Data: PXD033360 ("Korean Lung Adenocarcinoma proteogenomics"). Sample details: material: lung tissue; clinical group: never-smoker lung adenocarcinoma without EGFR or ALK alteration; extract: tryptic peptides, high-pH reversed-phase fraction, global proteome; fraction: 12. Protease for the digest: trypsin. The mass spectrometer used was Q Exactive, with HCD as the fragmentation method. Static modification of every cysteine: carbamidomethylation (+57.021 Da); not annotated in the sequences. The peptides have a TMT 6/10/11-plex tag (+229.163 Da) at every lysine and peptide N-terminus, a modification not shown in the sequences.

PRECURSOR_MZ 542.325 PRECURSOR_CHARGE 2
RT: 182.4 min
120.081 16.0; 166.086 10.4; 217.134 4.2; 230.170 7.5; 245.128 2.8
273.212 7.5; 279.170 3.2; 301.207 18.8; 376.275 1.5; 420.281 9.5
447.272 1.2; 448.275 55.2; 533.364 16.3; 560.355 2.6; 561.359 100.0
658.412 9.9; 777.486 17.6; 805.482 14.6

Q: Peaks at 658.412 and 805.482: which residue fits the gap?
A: A residue mass of 147.068, that of phenylalanine (F), matches the observed gap of 147.070.

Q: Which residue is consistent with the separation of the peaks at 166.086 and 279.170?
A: The difference is 113.084, which corresponds to leucine or isoleucine (L/I), residue mass 113.084.

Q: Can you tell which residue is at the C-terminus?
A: Phenylalanine, F.

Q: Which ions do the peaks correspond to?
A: y1 = 166.086 | y2 = 279.170 | b1 = 301.207 | b2 = 448.275 | b3 = 561.359 | b4 = 658.412 | b5 = 805.482 | a1 = 273.212 | a2 = 420.281 | a3 = 533.364 | a5 = 777.486 | internal PF-CO = 217.134 | internal PF = 245.128 | imm F = 120.081 | tag ion = 230.170

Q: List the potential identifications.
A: AFLPFLF
Confidence: confident, 99%

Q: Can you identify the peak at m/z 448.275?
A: m/z 448.275 is labelled b2, which refers to the first 2 residues (AF), charge 1+.

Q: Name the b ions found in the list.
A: b1, b2, b3, b4 and b5.

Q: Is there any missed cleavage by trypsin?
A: No missed sites.

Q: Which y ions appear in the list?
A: y1 and y2.